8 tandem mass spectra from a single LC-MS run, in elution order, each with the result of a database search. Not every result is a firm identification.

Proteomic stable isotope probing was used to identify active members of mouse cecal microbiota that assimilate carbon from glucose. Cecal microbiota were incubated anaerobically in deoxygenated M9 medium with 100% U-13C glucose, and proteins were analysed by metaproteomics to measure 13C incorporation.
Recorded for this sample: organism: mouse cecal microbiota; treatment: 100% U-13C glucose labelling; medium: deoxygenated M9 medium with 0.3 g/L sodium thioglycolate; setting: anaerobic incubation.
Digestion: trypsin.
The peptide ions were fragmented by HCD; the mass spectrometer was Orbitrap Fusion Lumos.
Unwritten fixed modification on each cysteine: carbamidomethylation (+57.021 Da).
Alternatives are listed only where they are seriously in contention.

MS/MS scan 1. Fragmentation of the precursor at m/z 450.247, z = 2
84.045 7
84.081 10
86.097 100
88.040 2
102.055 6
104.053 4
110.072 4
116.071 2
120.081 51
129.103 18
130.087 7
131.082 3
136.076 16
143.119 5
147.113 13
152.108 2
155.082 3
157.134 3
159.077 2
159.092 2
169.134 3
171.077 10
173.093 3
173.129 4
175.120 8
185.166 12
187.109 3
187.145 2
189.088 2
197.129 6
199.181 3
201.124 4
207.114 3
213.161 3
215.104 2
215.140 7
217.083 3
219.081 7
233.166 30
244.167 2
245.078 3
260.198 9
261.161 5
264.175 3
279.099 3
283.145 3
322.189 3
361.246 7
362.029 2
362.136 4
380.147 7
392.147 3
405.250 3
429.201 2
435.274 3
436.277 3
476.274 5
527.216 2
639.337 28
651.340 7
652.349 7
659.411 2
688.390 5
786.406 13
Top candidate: LFYDTIK [fairly confident]
Chemical formula: C44H66N8O12
Annotated peaks:
84.045 7 ?
84.081 10 Imm-K-NH3
86.097 100 Imm-L/I
88.040 2 Imm-D
102.055 6 ?
104.053 4 ?
110.072 4 ?
116.071 2 ?
120.081 51 Imm-F
129.103 18 y1-H2O
130.087 7 y1-NH3
131.082 3 ?
136.076 16 Imm-Y
143.119 5 ?
147.113 13 y1
152.108 2 ?
155.082 3 ?
157.134 3 ?
159.077 2 ?
159.092 2 ?
169.134 3 ?
171.077 10 ?
173.093 3 ?
173.129 4 ?
175.120 8 ?
185.166 12 ?
187.109 3 ?
187.145 2 internal TI-CO
189.088 2 internal DT-CO
197.129 6 internal TI-H2O
199.181 3 ?
201.124 4 ?
207.114 3 ?
213.161 3 ?
215.104 2 ?
215.140 7 internal TI
217.083 3 internal DT
219.081 7 ?
233.166 30 a2
244.167 2 ?
245.078 3 ?
260.198 9 y2
261.161 5 b2
264.175 3 ?
279.099 3 internal YD
283.145 3 ?
322.189 3 ?
361.246 7 y3
362.029 2 ?
362.136 4 internal YDT-H2O
380.147 7 internal YDT
392.147 3 ?
405.250 3 ?
429.201 2 ?
435.274 3 ?
436.277 3 ?
476.274 5 y4
527.216 2 internal FYDT
639.337 28 y5
651.340 7 ?
652.349 7 ?
659.411 2 ?
688.390 5 ?
786.406 13 y6

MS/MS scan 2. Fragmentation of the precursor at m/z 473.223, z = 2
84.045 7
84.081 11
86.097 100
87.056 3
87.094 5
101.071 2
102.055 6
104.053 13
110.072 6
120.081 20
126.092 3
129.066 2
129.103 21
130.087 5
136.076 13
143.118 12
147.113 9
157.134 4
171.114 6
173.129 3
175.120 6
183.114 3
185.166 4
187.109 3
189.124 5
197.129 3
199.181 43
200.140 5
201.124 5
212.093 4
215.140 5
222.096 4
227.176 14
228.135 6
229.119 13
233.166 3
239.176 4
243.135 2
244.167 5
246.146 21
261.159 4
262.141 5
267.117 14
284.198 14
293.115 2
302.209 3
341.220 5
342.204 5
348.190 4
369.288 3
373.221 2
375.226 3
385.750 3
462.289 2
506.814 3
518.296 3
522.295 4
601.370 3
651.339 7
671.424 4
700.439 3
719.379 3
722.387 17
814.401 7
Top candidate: MYEFLDK [fairly confident]
Chemical formula: C44H64N8O13S
Annotated peaks:
84.045 7 Imm-E-H2O
84.081 11 Imm-K-NH3
86.097 100 Imm-L/I
87.056 3 ?
87.094 5 ?
101.071 2 ?
102.055 6 Imm-E
104.053 13 Imm-M
110.072 6 ?
120.081 20 Imm-F
126.092 3 ?
129.066 2 ?
129.103 21 y1-H2O
130.087 5 y1-NH3
136.076 13 Imm-Y
143.118 12 ?
147.113 9 y1
157.134 4 ?
171.114 6 ?
173.129 3 ?
175.120 6 ?
183.114 3 ?
185.166 4 ?
187.109 3 ?
189.124 5 ?
197.129 3 ?
199.181 43 ?
200.140 5 ?
201.124 5 ?
212.093 4 ?
215.140 5 ?
222.096 4 ?
227.176 14 ?
228.135 6 ?
229.119 13 ?
233.166 3 ?
239.176 4 ?
243.135 2 ?
244.167 5 ?
246.146 21 ?
261.159 4 ?
262.141 5 y2
267.117 14 a2
284.198 14 ?
293.115 2 ?
302.209 3 ?
341.220 5 ?
342.204 5 ?
348.190 4 ?
369.288 3 ?
373.221 2 ?
375.226 3 y3
385.750 3 ?
462.289 2 ?
506.814 3 ?
518.296 3 ?
522.295 4 y4
601.370 3 ?
651.339 7 y5
671.424 4 ?
700.439 3 ?
719.379 3 ?
722.387 17 ?
814.401 7 y6

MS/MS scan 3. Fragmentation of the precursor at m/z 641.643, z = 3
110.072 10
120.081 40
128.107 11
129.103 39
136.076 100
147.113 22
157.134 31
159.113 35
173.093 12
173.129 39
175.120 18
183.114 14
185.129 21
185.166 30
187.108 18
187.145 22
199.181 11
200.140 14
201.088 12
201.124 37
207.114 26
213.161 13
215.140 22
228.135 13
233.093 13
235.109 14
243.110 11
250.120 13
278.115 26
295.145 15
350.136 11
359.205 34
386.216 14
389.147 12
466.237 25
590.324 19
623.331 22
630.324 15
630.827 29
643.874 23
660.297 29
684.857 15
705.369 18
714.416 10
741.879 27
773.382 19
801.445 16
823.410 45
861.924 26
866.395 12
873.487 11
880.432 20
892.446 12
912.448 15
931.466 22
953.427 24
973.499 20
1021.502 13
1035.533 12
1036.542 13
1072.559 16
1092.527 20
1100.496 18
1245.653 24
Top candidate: YNYNQQYFAEASLRR [fairly confident]
Chemical formula: C86H123N25O26
Annotated peaks:
110.072 10 ?
120.081 40 Imm-F
128.107 11 ?
129.103 39 ?
136.076 100 Imm-Y
147.113 22 ?
157.134 31 ?
159.113 35 ?
173.093 12 ?
173.129 39 ?
175.120 18 y1
183.114 14 ?
185.129 21 ?
185.166 30 ?
187.108 18 ?
187.145 22 ?
199.181 11 ?
200.140 14 ?
201.088 12 ?
201.124 37 ?
207.114 26 ?
213.161 13 ?
215.140 22 ?
228.135 13 ?
233.093 13 ?
235.109 14 ?
243.110 11 ?
250.120 13 a2
278.115 26 b2
295.145 15 ?
350.136 11 ?
359.205 34 ?
386.216 14 ?
389.147 12 ?
466.237 25 ?
590.324 19 ?
623.331 22 ?
630.324 15 ?
630.827 29 ?
643.874 23 ?
660.297 29 ?
684.857 15 y11++
705.369 18 ?
714.416 10 ?
741.879 27 y12++
773.382 19 ?
801.445 16 ?
823.410 45 y13++
861.924 26 ?
866.395 12 b14-NH3++
873.487 11 ?
880.432 20 y14++
892.446 12 ?
912.448 15 ?
931.466 22 ?
953.427 24 ?
973.499 20 ?
1021.502 13 ?
1035.533 12 ?
1036.542 13 ?
1072.559 16 ?
1092.527 20 ?
1100.496 18 ?
1245.653 24 ?

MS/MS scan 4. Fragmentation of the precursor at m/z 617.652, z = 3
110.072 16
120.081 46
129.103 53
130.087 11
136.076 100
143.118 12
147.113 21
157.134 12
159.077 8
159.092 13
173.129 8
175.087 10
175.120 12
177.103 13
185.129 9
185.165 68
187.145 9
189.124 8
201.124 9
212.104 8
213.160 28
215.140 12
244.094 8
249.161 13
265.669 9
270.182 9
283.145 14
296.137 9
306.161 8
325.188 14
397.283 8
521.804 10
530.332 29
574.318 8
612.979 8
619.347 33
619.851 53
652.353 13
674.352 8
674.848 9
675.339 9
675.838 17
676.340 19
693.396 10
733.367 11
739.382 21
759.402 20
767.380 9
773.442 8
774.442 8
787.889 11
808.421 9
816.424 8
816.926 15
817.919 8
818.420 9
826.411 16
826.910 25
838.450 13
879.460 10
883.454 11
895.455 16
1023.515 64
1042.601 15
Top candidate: no confident match

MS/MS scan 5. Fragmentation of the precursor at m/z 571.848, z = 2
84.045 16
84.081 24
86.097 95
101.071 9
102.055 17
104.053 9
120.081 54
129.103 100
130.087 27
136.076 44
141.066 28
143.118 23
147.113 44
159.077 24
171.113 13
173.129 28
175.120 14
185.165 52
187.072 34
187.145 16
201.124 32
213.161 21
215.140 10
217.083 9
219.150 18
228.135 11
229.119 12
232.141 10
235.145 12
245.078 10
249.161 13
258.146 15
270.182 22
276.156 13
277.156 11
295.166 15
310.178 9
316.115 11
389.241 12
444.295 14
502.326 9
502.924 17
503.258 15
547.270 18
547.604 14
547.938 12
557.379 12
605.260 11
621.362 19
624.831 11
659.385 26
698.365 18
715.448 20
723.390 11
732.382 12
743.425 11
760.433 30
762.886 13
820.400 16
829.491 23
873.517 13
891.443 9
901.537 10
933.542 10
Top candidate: LSLNGTIIVGR [fairly confident]
Chemical formula: C50H91N15O15
Annotated peaks:
84.045 16 ?
84.081 24 ?
86.097 95 Imm-L/I
101.071 9 ?
102.055 17 ?
104.053 9 ?
120.081 54 ?
129.103 100 ?
130.087 27 ?
136.076 44 ?
141.066 28 ?
143.118 23 ?
147.113 44 ?
159.077 24 ?
171.113 13 ?
173.129 28 a2
175.120 14 y1
185.165 52 ?
187.072 34 ?
187.145 16 ?
201.124 32 b2
213.161 21 ?
215.140 10 ?
217.083 9 ?
219.150 18 ?
228.135 11 ?
229.119 12 ?
232.141 10 y2
235.145 12 ?
245.078 10 ?
249.161 13 ?
258.146 15 ?
270.182 22 ?
276.156 13 ?
277.156 11 ?
295.166 15 ?
310.178 9 ?
316.115 11 ?
389.241 12 ?
444.295 14 y4
502.326 9 ?
502.924 17 ?
503.258 15 ?
547.270 18 ?
547.604 14 ?
547.938 12 ?
557.379 12 y5
605.260 11 ?
621.362 19 ?
624.831 11 ?
659.385 26 ?
698.365 18 ?
715.448 20 y7
723.390 11 ?
732.382 12 ?
743.425 11 ?
760.433 30 ?
762.886 13 ?
820.400 16 ?
829.491 23 y8
873.517 13 ?
891.443 9 ?
901.537 10 ?
933.542 10 ?

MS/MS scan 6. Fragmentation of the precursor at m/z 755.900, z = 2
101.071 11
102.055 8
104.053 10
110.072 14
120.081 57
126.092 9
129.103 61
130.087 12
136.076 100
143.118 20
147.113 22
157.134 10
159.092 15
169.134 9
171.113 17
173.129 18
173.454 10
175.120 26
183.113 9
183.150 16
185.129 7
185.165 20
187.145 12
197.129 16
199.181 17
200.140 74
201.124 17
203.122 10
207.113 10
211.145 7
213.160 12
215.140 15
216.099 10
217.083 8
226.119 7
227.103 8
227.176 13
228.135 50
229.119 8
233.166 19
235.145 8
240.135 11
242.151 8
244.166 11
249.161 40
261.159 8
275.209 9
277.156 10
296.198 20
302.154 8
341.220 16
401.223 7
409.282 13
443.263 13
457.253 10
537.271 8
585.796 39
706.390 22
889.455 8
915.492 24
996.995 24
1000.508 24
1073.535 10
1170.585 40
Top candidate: NIIPPAAIQDAMEK [leaning]
Annotated peaks:
101.071 11 Imm-Q
102.055 8 Imm-E
104.053 10 Imm-M
110.072 14 ?
120.081 57 ?
126.092 9 ?
129.103 61 y1-H2O
130.087 12 y1-NH3
136.076 100 ?
143.118 20 ?
147.113 22 y1
157.134 10 ?
159.092 15 ?
169.134 9 ?
171.113 17 ?
173.129 18 ?
173.454 10 ?
175.120 26 ?
183.113 9 ?
183.150 16 ?
185.129 7 ?
185.165 20 ?
187.145 12 ?
197.129 16 ?
199.181 17 ?
200.140 74 a2
201.124 17 ?
203.122 10 ?
207.113 10 ?
211.145 7 ?
213.160 12 ?
215.140 15 ?
216.099 10 ?
217.083 8 ?
226.119 7 ?
227.103 8 ?
227.176 13 ?
228.135 50 b2
229.119 8 ?
233.166 19 ?
235.145 8 ?
240.135 11 internal PAA
242.151 8 ?
244.166 11 ?
249.161 40 ?
261.159 8 ?
275.209 9 ?
277.156 10 ?
296.198 20 ?
302.154 8 ?
341.220 16 b3
401.223 7 ?
409.282 13 ?
443.263 13 ?
457.253 10 ?
537.271 8 y10++
585.796 39 y11++
706.390 22 ?
889.455 8 ?
915.492 24 ?
996.995 24 ?
1000.508 24 ?
1073.535 10 y10
1170.585 40 y11

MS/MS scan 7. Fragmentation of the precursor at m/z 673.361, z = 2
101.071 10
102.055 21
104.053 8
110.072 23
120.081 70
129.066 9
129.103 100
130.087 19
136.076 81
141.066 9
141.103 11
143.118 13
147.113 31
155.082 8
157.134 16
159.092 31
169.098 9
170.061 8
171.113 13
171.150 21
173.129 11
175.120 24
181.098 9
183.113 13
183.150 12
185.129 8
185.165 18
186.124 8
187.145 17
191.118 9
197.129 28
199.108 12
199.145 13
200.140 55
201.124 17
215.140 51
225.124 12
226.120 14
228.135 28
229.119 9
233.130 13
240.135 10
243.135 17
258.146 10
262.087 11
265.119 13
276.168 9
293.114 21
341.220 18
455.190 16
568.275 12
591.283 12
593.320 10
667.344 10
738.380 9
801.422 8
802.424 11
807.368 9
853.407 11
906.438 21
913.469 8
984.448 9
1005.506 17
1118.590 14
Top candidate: NILVVDDSALMR [fairly confident]
Chemical formula: C57H100N16O19S
Annotated peaks:
101.071 10 ?
102.055 21 ?
104.053 8 Imm-M
110.072 23 ?
120.081 70 ?
129.066 9 ?
129.103 100 ?
130.087 19 ?
136.076 81 ?
141.066 9 ?
141.103 11 ?
143.118 13 ?
147.113 31 ?
155.082 8 ?
157.134 16 ?
159.092 31 ?
169.098 9 ?
170.061 8 ?
171.113 13 ?
171.150 21 ?
173.129 11 ?
175.120 24 y1
181.098 9 ?
183.113 13 ?
183.150 12 ?
185.129 8 ?
185.165 18 ?
186.124 8 ?
187.145 17 ?
191.118 9 ?
197.129 28 ?
199.108 12 ?
199.145 13 ?
200.140 55 a2
201.124 17 ?
215.140 51 ?
225.124 12 ?
226.120 14 ?
228.135 28 b2
229.119 9 ?
233.130 13 ?
240.135 10 ?
243.135 17 ?
258.146 10 ?
262.087 11 ?
265.119 13 ?
276.168 9 ?
293.114 21 ?
341.220 18 b3
455.190 16 ?
568.275 12 ?
591.283 12 ?
593.320 10 ?
667.344 10 ?
738.380 9 ?
801.422 8 ?
802.424 11 ?
807.368 9 y7
853.407 11 ?
906.438 21 y8
913.469 8 ?
984.448 9 ?
1005.506 17 y9
1118.590 14 y10

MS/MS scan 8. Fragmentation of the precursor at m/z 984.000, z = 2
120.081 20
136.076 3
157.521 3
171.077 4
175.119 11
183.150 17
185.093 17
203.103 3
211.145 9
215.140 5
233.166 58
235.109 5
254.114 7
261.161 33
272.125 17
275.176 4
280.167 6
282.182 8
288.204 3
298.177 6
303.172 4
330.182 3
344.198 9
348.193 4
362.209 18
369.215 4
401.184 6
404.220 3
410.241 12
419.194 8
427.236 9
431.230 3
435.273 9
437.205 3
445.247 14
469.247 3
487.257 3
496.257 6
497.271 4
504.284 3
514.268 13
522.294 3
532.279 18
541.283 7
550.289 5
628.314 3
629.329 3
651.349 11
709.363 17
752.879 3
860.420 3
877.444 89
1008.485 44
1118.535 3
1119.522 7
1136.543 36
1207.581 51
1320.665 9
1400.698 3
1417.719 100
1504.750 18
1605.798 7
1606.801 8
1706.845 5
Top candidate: unassigned